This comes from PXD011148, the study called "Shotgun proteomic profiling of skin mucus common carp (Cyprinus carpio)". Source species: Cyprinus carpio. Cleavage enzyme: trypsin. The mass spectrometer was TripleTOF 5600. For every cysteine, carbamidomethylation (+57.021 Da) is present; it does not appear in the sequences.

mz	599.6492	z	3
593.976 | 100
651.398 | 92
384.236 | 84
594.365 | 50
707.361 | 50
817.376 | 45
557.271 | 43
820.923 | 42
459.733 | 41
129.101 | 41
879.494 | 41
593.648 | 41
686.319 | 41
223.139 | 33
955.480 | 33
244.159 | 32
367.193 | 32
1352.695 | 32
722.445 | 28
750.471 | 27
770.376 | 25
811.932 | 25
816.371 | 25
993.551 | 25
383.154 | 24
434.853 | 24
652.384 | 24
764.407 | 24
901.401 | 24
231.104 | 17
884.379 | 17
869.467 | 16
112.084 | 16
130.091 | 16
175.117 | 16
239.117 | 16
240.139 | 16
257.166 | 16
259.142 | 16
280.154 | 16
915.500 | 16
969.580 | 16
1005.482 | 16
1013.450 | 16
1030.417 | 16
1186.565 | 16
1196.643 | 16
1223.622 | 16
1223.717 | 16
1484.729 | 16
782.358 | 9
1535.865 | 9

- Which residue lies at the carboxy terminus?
  R (arginine).

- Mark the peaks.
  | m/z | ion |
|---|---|
| 175.117 | y1 |
| 223.139 | y3^2 |
| 384.236 | b3 |
| 557.271 | y4-17 |
| 593.648 | p-18^3 |
| 593.976 | p-17^3 |
| 594.365 | b5 |
| 651.398 | b6 |
| 686.319 | y5-17 |
| 707.361 | y12^2 |
| 750.471 | b7 |
| 820.923 | y14^2 |
| 879.494 | b8 |
| 901.401 | y7-17 |
| 993.551 | b9 |
| 1186.565 | y10-17 |
| 1223.622 | b11 |
| 1352.695 | b12 |

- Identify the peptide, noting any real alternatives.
  RLNPIGVENTEENRR
Probability correct: 0.99

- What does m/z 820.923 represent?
  The peak at m/z 820.923 is y14^2: the last 14 residues (LNPIGVENTEENRR), charge 2+.

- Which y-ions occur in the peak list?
  y1, y3, y12 and y14.

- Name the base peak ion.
  The identity of the m/z 593.976 peak is p-17^3: the whole peptide after loss of ammonia.

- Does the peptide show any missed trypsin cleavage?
  No cut occurred after R1 and R14, so the count is 2.